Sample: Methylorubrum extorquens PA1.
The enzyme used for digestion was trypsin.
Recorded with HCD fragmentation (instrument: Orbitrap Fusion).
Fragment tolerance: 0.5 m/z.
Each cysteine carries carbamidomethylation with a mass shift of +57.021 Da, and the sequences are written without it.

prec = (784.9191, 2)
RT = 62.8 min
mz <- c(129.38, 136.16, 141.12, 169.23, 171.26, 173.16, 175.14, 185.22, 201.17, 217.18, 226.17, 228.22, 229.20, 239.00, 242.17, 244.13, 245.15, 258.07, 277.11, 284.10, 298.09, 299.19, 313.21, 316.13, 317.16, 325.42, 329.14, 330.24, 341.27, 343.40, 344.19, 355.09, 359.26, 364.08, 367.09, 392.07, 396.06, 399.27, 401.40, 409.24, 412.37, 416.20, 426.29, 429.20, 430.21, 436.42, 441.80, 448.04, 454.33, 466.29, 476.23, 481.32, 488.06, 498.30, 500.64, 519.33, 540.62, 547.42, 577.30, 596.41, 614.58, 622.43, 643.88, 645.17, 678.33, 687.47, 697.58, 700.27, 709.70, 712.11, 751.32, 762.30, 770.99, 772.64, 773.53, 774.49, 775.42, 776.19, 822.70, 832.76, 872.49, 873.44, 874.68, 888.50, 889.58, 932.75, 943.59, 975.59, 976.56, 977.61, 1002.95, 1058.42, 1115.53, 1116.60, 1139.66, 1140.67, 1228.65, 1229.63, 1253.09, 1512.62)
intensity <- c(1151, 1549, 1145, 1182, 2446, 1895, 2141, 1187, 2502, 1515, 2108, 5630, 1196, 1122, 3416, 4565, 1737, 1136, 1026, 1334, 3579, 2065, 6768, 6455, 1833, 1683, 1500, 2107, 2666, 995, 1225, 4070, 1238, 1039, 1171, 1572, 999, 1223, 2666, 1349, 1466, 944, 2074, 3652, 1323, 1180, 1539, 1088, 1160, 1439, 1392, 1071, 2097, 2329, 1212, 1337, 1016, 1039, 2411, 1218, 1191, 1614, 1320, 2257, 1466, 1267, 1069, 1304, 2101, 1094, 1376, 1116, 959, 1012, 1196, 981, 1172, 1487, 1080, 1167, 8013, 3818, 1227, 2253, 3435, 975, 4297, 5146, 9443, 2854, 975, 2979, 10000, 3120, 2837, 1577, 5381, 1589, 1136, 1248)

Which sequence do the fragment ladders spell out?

The precursor at m/z 784.9191 with charge 2+ has a neutral mass of 1567.824 Da.

The y-ion series, read from the C-terminus, with a start of 19.018 (water plus a proton):
y1 175.14: +156.12 = R
y 577.30: +402.16 = a gap, left open
y 775.42: +198.12 = a gap that could be P + T, or V + V
y 872.49: +97.07 = P
y 943.59: +71.10 = A
y 1058.42: +114.83 = D
y 1115.53: +57.11 = G
y 1228.65: +113.12 = L/I
Last y ion to MH+: 340.18 = a gap, left open

b series | from N-terminus | start H+ (1.007):
b2 171.26: +170.25 = a gap that could be A + V, or G + L/I
b3 228.22: +56.96 = G
b4 341.27: +113.05 = L/I
b5 454.33: +113.06 = L/I

Putting the steps together: [170.25 Da]GLLGDAP[198.12 Da][402.16 Da]R. This is not a full sequence. Read L as L or I.

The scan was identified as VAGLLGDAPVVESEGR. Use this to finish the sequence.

170.25 Da is VA, whose residues add up to 170.106.
198.12 Da is VV, whose residues add up to 198.137.
402.16 Da is ESEG, whose residues add up to 402.139.
Total: 1567.821 Da calculated, 1567.824 Da from the precursor.

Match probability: 0.99
Peak identities: b2 171.26, y1 175.14, b3 228.22, b4 341.27, y3-NH3 344.19, a5 426.29, b5-H2O 436.42, b5 454.33, y5 577.30, y7 775.42, prec-H2O++ 776.19, y8 872.49, y8 isotope 873.44, y9 943.59, y10 1058.42, y11 1115.53, y11 isotope 1116.60, y12 1228.65, y12 isotope 1229.63